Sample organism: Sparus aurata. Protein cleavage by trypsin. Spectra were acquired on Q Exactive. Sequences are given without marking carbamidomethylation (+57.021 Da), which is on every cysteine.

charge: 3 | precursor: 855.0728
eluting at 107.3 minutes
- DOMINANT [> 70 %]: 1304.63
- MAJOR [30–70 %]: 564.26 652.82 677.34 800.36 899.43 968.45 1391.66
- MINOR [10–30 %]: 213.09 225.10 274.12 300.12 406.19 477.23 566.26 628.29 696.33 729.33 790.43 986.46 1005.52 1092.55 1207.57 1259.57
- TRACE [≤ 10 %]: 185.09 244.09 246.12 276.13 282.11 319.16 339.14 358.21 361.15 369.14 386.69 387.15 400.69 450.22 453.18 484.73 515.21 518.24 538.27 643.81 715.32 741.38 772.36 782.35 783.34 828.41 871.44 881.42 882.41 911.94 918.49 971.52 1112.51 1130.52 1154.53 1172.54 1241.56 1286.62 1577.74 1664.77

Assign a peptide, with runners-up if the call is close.
SHNGGIYAVSWSPDSSQLISASGDK
Conf.: 99%

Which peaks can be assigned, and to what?
y3 (319.16), y4 (406.19), y5 (477.23), y6 (564.26), y7 (677.34), y8 (790.43), y9 (918.49), y10 (1005.52), y11 (1092.55), y12 (1207.57), y13 (1304.63), y13^2+ (652.82), y14 (1391.66), y14^2+ (696.33), y15 (1577.74), y16 (1664.77), b2 (225.10), b3 (339.14), b5 (453.18), b6 (566.26), b7 (729.33), b8 (800.36), b8^2+ (400.69), b9 (899.43), b9^2+ (450.22), b10 (986.46), b11 (1172.54), b12 (1259.57), y6-17^2+ (274.12), y13-18 (1286.62), y13-18^2+ (643.81), b8-18 (782.35), b8-17 (783.34), b9-18 (881.42), b10-18 (968.45), b10-18^2+ (484.73), b11-18 (1154.53), b12-18 (1241.56), a6 (538.27), a8 (772.36), a9 (871.44), int. SP (185.09), int. PD (213.09), int. SPD-18 (282.11), int. SPD (300.12), int. SWS (361.15), int. SPDS (387.15), int. PDSSQ (515.21), int. PDSSQL (628.29)

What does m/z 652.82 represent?
m/z 652.82: y13^2+, the last 13 residues (PDSSQLISASGDK), charge 2+.